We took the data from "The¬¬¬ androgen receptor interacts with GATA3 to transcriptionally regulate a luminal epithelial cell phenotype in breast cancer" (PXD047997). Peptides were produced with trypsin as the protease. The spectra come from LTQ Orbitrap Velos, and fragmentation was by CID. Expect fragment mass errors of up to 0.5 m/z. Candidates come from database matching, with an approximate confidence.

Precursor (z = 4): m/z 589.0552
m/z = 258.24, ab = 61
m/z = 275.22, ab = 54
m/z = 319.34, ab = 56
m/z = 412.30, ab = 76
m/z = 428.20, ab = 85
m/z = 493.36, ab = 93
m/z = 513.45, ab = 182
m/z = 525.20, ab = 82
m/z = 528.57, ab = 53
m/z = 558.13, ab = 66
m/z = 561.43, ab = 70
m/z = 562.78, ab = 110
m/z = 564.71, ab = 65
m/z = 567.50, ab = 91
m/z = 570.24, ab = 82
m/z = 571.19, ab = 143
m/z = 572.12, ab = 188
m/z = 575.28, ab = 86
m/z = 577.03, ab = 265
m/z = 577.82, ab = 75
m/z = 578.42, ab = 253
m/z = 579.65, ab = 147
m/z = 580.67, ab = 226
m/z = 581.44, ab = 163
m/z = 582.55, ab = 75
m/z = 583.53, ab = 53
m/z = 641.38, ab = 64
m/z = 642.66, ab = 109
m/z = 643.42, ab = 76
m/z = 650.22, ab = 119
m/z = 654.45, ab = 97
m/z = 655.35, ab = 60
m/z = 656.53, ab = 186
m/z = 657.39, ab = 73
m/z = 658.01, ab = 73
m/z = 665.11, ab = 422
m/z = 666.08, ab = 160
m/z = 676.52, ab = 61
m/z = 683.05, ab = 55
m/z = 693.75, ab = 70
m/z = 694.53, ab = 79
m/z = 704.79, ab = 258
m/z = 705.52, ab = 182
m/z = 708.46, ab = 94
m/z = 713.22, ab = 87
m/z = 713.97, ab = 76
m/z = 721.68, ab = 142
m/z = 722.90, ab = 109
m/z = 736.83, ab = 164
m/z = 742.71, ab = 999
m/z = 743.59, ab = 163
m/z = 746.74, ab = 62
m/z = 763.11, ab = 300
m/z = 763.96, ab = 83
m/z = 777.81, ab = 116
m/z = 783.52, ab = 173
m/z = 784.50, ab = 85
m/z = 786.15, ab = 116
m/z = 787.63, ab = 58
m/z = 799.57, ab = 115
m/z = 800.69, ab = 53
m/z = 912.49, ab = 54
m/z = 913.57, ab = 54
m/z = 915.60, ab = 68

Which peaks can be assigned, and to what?
275.22 [y2], 412.30 [y3], 525.20 [y4], 654.45 [y5], 783.52 [y6], 912.49 [y7], 513.45 [y8^2+], 650.22 [y11^2+], 704.79 [y19^3+], 742.71 [y20^3+], 428.20 [b4], 528.57 [b10^2+], 572.12 [b11^2+], 665.11 [b13^2+], 721.68 [b14^2+], 786.15 [b15^2+], 258.24 [y2-NH3], 713.22 [b6 or b14-NH3^2+], 784.50 [y6 isotope]

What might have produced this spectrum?
KLADRESALASADLEEEIHQK
Conf.: firm
Other possibilities: -

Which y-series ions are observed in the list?
y2, y3, y4, y5, y6, y7, y8, y11, y19 and y20.

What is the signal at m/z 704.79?
That's y19^3+ at m/z 704.79, in other words the last 19 residues (ADRESALASADLEEEIHQK), charge 3+.

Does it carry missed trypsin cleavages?
2, on the C-terminal side of K1 and R5.